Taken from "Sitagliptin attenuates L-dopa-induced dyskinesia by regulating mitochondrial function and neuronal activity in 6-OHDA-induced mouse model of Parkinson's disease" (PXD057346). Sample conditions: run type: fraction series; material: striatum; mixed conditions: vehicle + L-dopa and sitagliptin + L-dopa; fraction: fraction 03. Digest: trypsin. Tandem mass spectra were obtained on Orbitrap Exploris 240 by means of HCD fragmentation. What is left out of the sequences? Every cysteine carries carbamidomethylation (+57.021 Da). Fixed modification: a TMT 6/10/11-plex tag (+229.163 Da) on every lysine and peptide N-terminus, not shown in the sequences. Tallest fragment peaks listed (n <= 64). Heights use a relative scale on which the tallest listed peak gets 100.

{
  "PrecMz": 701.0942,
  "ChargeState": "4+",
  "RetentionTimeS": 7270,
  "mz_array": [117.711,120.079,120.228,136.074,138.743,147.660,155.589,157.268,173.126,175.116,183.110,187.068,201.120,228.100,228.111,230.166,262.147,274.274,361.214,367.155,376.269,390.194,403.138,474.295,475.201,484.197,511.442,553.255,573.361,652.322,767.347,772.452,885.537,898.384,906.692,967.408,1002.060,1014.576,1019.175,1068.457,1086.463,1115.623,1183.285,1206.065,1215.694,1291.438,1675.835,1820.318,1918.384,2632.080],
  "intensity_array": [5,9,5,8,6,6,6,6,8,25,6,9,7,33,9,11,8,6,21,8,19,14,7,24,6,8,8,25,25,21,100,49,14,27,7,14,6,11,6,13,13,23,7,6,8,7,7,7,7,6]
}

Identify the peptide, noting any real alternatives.
  CYVDMSTVDADTVTELAQVIVSR | 0.99

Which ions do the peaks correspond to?
y1 at 175.116, y2 at 262.147, y3 at 361.214, y4 at 474.295, y5 at 573.361, y7 at 772.452, y8 at 885.537, y9 at 1014.576, y10 at 1115.623, b1 at 390.194, b2 at 553.255, b3 at 652.322, b4 at 767.347, b5 at 898.384, b7 at 1086.463, b6-H2O at 967.408, b7-H2O at 1068.457, internal-TV-CO at 173.126, internal-TV-H2O at 183.110, internal-DA at 187.068, internal-TV at 201.120, internal-DADT at 403.138, Y immonium at 136.074, cleaved tag at 230.166

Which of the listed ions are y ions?
y1, y2, y3, y4, y5, y7, y8, y9 and y10.